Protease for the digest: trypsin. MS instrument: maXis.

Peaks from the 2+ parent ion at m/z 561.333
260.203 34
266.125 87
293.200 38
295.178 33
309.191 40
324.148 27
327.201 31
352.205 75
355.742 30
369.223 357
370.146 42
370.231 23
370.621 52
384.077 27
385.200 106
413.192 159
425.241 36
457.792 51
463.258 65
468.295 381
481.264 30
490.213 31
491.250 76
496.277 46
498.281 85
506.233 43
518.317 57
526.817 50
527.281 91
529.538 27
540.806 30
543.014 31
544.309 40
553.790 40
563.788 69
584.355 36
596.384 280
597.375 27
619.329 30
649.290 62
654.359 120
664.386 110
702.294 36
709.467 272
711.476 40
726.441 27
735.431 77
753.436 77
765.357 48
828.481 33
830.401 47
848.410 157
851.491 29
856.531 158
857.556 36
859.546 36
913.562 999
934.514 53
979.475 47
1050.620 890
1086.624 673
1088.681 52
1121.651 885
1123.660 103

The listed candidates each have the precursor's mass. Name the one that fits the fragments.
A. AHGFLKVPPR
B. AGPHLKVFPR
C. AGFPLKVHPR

Candidate A. How many b and y ions does each candidate match? 10 for A, 2 for B and 1 for C.

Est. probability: 0.99
Fragment matches: 266.13 [b3]; 369.22 [y3]; 385.20 [a4]; 413.19 [b4]; 468.30 [y4]; 596.38 [y5]; 709.47 [y6]; 735.43 [b7-H2O]; 753.44 [b7]; 856.53 [y7]; 913.56 [y8]; 1050.62 [y9]; 1121.65 [precursor]